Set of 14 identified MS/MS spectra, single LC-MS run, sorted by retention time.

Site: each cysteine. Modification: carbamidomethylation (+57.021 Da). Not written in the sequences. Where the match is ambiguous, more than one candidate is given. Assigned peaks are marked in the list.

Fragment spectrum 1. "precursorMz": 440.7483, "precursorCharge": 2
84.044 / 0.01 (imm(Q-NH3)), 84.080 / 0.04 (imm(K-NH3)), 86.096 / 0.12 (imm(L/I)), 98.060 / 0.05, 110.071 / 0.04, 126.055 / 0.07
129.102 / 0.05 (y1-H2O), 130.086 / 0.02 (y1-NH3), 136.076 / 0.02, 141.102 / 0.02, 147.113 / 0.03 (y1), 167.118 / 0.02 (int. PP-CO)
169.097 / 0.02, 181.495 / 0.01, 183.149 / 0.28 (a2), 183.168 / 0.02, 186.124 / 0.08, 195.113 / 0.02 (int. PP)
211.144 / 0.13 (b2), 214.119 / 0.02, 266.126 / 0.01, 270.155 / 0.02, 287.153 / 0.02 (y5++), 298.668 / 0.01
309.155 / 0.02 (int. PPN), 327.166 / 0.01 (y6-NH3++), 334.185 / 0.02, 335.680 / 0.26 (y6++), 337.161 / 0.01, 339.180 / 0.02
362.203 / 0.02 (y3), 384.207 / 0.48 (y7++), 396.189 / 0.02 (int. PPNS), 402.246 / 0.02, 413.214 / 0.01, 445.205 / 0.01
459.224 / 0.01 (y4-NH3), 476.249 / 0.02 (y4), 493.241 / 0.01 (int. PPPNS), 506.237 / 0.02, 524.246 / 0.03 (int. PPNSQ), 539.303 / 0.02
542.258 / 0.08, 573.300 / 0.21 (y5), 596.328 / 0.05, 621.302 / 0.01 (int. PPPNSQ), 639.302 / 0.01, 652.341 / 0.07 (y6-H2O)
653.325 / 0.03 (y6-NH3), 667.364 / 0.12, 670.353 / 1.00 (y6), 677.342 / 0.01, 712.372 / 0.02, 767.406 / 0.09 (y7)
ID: LPPPNSQK
ID confidence: firm, 99%
Calculated mass: 879.4814 Da | Measured neutral mass: 879.482 Da | Residues whose order the peaks leave open: S6-Q7

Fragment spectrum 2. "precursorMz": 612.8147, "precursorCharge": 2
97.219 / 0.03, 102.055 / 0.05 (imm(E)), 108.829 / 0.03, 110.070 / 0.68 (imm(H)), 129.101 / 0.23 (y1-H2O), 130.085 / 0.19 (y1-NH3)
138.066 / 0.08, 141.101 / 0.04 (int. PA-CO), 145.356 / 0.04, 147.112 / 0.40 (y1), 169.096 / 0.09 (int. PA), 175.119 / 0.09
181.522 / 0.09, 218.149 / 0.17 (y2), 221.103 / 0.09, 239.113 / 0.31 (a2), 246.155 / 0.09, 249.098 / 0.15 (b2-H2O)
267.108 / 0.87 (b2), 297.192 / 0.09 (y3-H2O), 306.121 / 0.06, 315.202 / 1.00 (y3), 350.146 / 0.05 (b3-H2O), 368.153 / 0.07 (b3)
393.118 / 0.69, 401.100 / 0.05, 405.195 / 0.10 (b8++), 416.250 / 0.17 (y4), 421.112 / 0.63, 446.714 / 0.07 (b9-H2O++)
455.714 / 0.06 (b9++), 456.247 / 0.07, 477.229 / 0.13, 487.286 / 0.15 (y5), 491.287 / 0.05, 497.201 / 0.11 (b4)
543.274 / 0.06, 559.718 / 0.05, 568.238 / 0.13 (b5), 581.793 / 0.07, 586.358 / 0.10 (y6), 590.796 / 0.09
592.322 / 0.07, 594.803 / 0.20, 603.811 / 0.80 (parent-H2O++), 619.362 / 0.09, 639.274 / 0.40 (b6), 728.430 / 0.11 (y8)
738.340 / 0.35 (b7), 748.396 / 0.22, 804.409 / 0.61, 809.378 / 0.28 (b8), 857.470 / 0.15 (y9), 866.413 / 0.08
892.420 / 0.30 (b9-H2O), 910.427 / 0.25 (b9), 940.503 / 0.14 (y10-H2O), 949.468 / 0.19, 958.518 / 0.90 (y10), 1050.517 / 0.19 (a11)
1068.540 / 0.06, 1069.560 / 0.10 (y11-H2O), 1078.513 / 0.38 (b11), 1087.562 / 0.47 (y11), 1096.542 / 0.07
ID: HETEAAVATPAK
ID confidence: firm, 99%
Calculated mass: 1223.6146 Da | Measured neutral mass: 1223.615 Da | Residues whose order the peaks leave open: none

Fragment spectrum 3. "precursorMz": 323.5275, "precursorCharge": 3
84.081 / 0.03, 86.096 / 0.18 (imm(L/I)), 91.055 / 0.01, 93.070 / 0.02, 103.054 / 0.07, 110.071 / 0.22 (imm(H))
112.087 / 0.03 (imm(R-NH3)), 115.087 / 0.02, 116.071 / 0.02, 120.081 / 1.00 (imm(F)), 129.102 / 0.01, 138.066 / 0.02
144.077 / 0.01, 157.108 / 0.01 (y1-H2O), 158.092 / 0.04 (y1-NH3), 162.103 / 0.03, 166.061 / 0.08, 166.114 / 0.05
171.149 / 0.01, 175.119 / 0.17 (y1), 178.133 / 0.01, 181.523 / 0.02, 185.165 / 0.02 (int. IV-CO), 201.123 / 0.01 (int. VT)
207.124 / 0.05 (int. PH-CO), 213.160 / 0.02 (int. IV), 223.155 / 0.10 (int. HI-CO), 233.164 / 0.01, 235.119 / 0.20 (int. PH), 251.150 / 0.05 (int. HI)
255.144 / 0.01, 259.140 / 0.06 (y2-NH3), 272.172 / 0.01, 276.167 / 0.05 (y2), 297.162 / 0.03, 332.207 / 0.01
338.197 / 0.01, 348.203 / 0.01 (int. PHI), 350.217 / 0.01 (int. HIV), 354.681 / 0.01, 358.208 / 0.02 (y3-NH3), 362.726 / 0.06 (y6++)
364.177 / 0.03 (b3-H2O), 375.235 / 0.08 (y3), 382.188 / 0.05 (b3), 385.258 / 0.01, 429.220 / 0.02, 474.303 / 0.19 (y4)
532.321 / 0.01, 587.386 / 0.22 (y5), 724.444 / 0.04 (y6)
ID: FPHIVVTR
ID confidence: firm, 99%
Calculated mass: 967.5603 Da | Measured neutral mass: 967.561 Da | Residues whose order the peaks leave open: F1-P2

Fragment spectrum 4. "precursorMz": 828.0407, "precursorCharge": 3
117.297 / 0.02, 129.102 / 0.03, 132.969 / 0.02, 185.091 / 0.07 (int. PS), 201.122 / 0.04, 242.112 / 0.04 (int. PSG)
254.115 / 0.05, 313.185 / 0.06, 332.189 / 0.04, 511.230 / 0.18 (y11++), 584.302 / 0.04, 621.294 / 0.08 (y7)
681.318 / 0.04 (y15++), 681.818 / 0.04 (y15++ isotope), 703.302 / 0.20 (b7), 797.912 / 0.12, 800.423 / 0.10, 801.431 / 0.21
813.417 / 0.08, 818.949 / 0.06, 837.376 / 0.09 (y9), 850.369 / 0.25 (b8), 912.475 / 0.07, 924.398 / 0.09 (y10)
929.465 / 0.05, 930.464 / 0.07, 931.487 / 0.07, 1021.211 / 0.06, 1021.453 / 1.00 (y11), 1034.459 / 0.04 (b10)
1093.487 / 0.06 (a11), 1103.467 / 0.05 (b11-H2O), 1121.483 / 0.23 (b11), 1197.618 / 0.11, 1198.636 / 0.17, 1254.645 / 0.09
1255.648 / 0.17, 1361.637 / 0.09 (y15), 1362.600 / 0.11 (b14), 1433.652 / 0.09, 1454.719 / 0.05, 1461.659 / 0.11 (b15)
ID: SGRDTADFPSSPSGVPSSEAGSSGSR
ID confidence: good, 90%
Calculated mass: 2481.1004 Da | Measured neutral mass: 2481.100 Da | Residues whose order the peaks leave open: S1-D7, P9-S10, P12-G14, S18-E19, A20-R26

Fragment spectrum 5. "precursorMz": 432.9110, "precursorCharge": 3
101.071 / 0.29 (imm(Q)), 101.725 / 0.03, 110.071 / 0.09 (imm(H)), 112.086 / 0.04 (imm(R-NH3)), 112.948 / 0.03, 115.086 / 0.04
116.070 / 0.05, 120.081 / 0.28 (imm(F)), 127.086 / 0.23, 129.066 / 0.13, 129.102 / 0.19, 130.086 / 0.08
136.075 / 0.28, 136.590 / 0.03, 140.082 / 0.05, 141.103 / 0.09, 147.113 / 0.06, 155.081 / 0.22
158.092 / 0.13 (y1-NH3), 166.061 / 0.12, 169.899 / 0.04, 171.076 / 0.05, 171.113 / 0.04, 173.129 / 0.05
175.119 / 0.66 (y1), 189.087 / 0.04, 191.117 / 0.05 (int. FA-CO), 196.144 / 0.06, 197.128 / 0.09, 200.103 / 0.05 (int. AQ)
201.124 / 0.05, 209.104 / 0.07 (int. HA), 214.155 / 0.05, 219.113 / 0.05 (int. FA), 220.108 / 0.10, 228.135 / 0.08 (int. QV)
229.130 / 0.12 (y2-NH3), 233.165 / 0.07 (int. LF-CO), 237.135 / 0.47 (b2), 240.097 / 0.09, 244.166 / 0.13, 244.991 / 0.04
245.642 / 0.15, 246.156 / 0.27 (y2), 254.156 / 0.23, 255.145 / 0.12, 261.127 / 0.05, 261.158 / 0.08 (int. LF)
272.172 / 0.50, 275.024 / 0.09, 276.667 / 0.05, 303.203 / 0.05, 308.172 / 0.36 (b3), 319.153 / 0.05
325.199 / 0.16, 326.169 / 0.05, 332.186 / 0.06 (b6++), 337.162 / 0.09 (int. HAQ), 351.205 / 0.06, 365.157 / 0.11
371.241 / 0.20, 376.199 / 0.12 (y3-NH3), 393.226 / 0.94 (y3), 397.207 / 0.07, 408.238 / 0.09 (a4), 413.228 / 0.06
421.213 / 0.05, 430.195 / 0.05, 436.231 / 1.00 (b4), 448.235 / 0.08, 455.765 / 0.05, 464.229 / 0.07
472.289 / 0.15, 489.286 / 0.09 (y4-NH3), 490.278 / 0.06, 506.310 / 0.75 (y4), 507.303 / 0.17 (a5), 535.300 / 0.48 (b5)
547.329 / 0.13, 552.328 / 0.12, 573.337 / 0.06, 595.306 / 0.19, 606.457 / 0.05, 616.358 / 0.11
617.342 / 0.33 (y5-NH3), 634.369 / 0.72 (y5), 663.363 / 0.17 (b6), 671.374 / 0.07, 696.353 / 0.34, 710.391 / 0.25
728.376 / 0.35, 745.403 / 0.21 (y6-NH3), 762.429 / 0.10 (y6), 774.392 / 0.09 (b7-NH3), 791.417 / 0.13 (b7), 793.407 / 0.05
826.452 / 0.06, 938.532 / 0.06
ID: VHAQVQQLFAR
ID confidence: firm, 99%
Calculated mass: 1295.7099 Da | Measured neutral mass: 1295.711 Da | Residues whose order the peaks leave open: V1-H2

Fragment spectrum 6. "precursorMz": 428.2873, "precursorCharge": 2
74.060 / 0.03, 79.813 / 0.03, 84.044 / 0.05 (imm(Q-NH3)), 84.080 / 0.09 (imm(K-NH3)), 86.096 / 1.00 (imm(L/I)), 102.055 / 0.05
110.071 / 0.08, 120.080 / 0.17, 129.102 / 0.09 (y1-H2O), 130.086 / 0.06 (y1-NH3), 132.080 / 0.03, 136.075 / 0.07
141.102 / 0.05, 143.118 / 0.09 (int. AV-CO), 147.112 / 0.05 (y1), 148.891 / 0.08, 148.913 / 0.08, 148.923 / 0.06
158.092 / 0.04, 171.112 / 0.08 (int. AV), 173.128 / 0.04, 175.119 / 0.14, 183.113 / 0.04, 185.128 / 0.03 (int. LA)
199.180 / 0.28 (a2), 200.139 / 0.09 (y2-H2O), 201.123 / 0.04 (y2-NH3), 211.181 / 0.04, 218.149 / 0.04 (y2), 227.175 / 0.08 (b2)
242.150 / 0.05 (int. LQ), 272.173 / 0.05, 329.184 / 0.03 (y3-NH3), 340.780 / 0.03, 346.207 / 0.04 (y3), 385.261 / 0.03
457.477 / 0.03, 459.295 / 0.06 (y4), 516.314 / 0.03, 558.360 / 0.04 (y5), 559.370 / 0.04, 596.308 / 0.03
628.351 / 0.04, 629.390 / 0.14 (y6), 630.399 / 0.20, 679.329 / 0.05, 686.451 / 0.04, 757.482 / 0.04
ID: LLAVLQAK
ID confidence: firm, 99%
Calculated mass: 854.5589 Da | Measured neutral mass: 854.560 Da | Residues whose order the peaks leave open: none

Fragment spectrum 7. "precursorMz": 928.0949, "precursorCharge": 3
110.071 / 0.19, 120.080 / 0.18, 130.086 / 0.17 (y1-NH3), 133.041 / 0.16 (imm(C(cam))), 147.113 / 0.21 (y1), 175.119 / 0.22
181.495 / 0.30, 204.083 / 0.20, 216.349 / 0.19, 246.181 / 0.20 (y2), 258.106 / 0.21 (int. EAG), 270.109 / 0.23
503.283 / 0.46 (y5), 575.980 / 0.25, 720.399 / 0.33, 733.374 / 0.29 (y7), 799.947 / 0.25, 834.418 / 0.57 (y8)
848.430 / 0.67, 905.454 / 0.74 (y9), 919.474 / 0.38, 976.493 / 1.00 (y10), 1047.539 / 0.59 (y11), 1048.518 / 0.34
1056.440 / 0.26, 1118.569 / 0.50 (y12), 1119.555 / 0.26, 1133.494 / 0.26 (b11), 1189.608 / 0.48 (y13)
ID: GKEATEETSAEASACAAAAAATTEAGEVK
ID confidence: good, 90%
Calculated mass: 2781.2611 Da | Measured neutral mass: 2781.263 Da | Residues whose order the peaks leave open: G1-E11, A12-A16, T23-E24, A25-E27

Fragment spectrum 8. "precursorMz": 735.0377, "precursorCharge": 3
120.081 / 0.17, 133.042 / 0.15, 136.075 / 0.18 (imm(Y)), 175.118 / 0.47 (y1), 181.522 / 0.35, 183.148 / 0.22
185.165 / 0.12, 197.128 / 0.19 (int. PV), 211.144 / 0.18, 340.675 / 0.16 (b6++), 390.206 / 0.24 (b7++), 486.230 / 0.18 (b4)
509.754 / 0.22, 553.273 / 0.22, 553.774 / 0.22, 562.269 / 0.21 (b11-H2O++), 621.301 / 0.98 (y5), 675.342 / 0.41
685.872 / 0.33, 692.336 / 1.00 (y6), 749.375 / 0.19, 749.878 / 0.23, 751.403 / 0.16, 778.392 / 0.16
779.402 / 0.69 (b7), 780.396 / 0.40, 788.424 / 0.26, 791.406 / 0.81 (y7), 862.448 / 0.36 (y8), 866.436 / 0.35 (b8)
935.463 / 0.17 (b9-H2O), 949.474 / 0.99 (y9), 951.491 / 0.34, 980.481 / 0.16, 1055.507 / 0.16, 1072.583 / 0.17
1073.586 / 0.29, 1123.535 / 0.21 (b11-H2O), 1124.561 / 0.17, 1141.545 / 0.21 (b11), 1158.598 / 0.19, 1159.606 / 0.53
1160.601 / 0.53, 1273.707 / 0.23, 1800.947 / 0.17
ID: DVRDPPVSSTSLSAVAPYADR
ID confidence: firm, 99%
Calculated mass: 2202.0917 Da | Measured neutral mass: 2202.091 Da | Residues whose order the peaks leave open: D1-D4, S9-S11, P17-D20

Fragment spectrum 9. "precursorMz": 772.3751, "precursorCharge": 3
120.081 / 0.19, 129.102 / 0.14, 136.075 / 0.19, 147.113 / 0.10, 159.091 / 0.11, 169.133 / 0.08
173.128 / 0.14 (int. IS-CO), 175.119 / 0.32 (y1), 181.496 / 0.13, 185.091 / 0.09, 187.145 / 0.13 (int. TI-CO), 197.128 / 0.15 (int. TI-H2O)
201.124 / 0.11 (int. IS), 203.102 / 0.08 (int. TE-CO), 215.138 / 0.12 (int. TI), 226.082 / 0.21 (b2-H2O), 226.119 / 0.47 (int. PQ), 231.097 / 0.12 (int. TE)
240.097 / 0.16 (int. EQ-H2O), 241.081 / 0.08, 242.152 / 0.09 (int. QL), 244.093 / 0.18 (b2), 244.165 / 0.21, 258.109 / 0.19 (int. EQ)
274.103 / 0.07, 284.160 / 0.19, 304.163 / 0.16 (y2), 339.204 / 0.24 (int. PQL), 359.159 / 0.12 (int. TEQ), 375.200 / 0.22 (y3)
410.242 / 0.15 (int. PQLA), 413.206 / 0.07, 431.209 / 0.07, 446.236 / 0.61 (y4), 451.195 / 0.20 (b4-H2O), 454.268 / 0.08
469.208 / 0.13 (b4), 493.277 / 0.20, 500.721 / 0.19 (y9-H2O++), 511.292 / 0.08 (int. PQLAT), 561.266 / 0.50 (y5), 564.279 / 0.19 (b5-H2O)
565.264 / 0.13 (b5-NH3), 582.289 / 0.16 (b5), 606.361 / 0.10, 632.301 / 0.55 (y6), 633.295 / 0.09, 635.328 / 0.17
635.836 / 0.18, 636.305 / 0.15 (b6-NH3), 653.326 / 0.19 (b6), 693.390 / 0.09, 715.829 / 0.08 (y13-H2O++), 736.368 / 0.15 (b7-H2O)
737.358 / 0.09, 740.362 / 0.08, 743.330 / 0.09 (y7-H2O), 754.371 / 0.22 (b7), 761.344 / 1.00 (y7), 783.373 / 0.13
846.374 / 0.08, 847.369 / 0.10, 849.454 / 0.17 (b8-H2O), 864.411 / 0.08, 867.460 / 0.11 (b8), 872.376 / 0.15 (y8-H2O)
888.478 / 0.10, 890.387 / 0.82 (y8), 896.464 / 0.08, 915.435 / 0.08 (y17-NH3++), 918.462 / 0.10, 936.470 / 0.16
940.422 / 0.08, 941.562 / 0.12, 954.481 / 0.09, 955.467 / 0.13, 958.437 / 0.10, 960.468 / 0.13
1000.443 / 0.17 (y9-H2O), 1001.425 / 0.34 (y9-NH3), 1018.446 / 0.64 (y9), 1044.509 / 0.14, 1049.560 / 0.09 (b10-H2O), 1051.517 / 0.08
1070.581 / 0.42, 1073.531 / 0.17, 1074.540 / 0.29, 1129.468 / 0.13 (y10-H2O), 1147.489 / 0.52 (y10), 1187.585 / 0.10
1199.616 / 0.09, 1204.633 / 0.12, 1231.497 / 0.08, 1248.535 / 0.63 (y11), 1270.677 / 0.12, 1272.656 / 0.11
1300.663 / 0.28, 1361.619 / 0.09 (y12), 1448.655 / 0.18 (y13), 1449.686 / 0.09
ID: ENPQLATISLTEQEEADAAER
ID confidence: firm, 99%
Calculated mass: 2314.0925 Da | Measured neutral mass: 2314.103 Da | Residues whose order the peaks leave open: E1-N2, P3-Q4

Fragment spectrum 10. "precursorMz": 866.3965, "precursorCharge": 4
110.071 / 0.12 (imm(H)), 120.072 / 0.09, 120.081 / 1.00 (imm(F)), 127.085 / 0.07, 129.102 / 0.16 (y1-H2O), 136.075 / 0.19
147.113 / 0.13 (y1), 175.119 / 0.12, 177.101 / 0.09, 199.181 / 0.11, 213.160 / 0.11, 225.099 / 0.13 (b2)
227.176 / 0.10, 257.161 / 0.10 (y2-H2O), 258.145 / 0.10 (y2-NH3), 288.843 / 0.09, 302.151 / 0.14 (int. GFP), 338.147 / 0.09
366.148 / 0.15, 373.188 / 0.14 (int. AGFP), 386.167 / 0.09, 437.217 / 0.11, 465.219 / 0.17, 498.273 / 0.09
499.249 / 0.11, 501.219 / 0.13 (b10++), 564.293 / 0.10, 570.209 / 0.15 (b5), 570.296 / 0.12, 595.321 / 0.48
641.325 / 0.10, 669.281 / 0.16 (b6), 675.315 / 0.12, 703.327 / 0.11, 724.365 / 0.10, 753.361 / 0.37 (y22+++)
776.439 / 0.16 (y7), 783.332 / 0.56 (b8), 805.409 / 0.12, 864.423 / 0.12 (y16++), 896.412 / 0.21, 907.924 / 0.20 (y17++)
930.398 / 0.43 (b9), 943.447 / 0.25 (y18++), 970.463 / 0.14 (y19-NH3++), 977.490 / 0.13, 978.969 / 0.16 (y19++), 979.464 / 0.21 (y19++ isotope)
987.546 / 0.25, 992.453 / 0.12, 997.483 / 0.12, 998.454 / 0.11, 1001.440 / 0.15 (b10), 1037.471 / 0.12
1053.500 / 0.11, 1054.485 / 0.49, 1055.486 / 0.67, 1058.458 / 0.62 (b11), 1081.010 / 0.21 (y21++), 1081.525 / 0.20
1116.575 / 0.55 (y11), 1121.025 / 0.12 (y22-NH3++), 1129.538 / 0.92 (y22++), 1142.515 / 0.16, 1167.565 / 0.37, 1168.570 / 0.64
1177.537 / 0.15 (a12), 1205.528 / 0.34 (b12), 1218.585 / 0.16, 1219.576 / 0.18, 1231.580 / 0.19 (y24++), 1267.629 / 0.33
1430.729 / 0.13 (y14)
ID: HSTDEVGGFAGFPGFAASHCGEKPGGEGPSFLQK
ID confidence: good, 90%
Calculated mass: 3461.5735 Da | Measured neutral mass: 3461.557 Da | Residues whose order the peaks leave open: H1-S2, T3-E5, G14-F15, H19-C20, G21-K23, P24-E27, G28-Q33

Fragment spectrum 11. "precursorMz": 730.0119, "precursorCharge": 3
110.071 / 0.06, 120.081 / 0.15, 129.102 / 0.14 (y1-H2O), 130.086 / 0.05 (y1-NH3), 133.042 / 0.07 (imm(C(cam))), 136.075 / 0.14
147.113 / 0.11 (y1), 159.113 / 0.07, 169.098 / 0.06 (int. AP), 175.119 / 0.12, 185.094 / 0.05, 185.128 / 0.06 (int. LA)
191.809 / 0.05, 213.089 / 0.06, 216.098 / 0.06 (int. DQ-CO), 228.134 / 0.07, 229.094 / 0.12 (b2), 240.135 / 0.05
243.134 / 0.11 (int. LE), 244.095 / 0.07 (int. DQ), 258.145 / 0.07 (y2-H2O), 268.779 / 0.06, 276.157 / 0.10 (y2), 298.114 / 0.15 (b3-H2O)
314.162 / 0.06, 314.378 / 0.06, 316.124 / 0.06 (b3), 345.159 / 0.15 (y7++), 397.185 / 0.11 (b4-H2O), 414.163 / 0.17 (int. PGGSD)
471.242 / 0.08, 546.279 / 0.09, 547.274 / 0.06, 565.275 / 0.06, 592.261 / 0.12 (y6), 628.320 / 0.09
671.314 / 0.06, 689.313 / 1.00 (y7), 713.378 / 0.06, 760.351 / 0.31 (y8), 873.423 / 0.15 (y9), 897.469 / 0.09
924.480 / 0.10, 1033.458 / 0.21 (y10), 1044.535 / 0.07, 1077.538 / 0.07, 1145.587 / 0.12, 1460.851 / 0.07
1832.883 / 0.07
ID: NNSVLAALEDQCLAPGGSDEK
ID confidence: good, 90%
Calculated mass: 2187.0114 Da | Measured neutral mass: 2187.014 Da | Residues whose order the peaks leave open: V4-Q11, G16-D19

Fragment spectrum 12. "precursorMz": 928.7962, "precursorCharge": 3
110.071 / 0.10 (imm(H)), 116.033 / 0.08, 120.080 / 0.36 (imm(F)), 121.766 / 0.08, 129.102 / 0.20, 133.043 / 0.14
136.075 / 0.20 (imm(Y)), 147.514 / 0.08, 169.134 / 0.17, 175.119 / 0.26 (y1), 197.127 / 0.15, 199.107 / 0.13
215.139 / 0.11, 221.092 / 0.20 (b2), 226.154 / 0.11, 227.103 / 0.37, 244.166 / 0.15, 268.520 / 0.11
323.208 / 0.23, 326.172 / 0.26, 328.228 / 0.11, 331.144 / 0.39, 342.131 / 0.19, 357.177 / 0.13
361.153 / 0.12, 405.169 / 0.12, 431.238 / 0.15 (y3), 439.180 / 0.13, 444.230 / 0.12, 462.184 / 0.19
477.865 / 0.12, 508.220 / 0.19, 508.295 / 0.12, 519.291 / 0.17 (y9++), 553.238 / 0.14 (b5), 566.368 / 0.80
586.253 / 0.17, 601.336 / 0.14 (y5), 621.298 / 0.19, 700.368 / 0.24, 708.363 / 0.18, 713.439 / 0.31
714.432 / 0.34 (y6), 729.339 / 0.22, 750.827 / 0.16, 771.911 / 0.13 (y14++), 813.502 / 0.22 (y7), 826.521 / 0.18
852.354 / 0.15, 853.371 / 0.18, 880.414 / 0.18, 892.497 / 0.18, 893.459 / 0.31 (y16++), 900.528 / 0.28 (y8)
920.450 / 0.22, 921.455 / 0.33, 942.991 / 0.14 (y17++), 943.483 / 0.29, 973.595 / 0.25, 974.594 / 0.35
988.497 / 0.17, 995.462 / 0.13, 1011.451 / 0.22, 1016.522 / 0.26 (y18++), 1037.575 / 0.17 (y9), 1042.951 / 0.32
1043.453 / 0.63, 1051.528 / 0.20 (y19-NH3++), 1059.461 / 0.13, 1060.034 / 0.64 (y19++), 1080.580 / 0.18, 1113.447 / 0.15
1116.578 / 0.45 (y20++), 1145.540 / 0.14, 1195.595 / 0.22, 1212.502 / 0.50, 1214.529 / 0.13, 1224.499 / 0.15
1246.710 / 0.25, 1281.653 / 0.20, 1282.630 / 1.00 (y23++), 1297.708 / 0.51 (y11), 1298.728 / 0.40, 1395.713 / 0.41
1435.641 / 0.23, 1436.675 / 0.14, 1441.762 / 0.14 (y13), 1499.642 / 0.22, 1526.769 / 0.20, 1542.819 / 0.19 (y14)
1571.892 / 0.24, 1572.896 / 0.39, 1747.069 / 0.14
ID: YGANFLSFVNETGSPYHSVLAVQQR
ID confidence: firm, 99%
Calculated mass: 2783.3667 Da | Measured neutral mass: 2783.367 Da | Residues whose order the peaks leave open: Y1-G2, A3-F5, N10-E11, G13-S14, P15-Y16, A21-V22

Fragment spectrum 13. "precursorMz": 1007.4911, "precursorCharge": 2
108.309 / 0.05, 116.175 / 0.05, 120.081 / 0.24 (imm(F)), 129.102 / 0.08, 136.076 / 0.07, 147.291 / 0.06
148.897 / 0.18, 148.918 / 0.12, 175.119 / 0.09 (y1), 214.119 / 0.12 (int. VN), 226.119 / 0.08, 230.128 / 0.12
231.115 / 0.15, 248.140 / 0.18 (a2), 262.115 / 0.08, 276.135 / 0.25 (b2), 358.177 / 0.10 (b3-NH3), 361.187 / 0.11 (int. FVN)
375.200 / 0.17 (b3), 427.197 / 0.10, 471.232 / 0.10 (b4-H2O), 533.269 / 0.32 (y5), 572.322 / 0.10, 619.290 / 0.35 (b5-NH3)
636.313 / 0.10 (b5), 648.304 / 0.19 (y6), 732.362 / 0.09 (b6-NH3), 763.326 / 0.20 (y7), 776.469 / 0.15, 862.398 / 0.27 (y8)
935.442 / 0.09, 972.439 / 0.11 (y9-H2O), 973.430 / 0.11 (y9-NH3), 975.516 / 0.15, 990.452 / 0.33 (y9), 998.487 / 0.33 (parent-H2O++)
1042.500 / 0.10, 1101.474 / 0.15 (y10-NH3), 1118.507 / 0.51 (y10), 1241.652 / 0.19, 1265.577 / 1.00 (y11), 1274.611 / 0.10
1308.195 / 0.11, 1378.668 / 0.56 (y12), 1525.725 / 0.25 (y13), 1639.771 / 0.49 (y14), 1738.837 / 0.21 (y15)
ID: QFVNFLFQQVDDSEAAR
ID confidence: firm, 99%
Calculated mass: 2012.9592 Da | Measured neutral mass: 2012.968 Da | Residues whose order the peaks leave open: Q1-F2, S13-A16

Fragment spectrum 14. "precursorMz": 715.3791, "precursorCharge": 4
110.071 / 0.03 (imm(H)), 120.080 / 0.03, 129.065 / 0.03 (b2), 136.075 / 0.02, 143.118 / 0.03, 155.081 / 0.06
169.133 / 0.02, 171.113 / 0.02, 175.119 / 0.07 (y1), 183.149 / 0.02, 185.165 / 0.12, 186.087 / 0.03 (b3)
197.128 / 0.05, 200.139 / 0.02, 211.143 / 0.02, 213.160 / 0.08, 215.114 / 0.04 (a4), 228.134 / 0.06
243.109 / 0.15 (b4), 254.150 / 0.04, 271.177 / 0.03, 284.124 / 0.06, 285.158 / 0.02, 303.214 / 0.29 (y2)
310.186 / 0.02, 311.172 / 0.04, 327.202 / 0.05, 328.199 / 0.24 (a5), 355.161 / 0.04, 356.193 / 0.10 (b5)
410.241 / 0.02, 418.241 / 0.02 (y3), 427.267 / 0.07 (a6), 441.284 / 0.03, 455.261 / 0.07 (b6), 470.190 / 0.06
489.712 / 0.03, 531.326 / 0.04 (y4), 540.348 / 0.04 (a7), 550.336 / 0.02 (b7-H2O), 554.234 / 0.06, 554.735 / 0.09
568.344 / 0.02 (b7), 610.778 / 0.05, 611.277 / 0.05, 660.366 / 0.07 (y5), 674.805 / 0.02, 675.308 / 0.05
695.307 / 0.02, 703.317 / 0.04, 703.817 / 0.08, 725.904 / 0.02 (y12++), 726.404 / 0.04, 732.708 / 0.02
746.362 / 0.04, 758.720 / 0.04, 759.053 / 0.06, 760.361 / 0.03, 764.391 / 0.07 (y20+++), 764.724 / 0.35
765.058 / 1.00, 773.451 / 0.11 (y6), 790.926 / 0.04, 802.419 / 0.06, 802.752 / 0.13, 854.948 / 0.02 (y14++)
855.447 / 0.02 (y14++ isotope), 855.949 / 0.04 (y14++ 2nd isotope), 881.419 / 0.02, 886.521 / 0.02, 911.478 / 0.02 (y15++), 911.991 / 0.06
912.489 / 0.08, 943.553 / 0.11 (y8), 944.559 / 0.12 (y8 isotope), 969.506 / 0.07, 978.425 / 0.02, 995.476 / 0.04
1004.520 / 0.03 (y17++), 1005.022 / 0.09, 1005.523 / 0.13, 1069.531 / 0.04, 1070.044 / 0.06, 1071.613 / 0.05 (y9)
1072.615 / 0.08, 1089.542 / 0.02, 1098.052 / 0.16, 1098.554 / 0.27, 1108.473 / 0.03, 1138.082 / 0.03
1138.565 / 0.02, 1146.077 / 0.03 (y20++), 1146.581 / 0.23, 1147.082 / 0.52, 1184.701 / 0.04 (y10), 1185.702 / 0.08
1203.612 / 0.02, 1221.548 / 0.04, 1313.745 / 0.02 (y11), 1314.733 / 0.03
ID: GAGGIVLPGEADLEEHELQGILELDKR
ID confidence: firm, 99%
Calculated mass: 2857.4822 Da | Measured neutral mass: 2857.487 Da | Residues whose order the peaks leave open: G1-A2, P8-E10, A11-D12, G20-I21

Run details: The sample material stems from Toxoplasma gondii ME49. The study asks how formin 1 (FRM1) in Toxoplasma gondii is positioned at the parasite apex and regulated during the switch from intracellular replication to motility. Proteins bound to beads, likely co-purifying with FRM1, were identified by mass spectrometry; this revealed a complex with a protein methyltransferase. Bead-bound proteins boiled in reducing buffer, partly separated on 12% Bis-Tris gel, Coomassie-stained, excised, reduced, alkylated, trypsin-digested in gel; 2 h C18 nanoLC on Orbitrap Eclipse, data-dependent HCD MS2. The sample: strain: ME49; extract: in-gel tryptic digest. Digestion protease: trypsin. The experiment used Orbitrap Eclipse as its mass spectrometer.